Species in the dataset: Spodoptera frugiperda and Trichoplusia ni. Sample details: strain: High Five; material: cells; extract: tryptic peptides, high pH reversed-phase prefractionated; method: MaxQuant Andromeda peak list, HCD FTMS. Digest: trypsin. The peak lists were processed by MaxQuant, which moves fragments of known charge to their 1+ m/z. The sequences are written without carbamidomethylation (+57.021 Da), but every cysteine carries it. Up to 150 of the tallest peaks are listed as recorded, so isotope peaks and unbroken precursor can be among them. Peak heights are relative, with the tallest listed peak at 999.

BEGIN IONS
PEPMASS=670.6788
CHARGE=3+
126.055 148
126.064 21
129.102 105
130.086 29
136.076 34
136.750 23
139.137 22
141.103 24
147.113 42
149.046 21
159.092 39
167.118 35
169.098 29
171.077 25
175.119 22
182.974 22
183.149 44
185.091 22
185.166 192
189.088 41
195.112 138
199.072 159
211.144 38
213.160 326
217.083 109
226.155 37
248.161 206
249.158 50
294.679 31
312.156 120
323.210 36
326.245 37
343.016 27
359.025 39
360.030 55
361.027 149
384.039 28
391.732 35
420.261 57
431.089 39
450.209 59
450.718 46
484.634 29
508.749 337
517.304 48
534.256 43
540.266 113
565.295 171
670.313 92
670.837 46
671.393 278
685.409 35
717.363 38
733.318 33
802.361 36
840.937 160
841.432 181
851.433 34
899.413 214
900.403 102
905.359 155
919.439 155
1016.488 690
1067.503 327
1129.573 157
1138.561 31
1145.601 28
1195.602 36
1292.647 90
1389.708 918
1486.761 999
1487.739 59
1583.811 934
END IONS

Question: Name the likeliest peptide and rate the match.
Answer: ESLPPPPPKPAPFDYETK - secure

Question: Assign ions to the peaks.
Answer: 129.102 = y1-H2O | 130.086 = y1-NH3 | 136.076 = immonium Y | 141.103 = PA-CO internal | 147.113 = y1 | 167.118 = PP-CO internal | 169.098 = PA internal | 183.149 = LP-CO internal | 189.088 = a2 | 195.112 = PP internal | 199.072 = b2-H2O | 211.144 = LP internal | 217.083 = b2 | 226.155 = PK internal | 248.161 = y2 | 312.156 = b3-H2O | 323.210 = PPK internal | 420.261 = PPPK internal | 450.209 = y7++ | 534.256 = y9++ | 540.266 = y4 | 802.361 = y6 | 840.937 = y15++ | 841.432 = y15++ M+1 | 899.413 = y7 | 1067.503 = y9 | 1195.602 = y10 | 1292.647 = y11 | 1389.708 = y12 | 1486.761 = y13 | 1583.811 = y14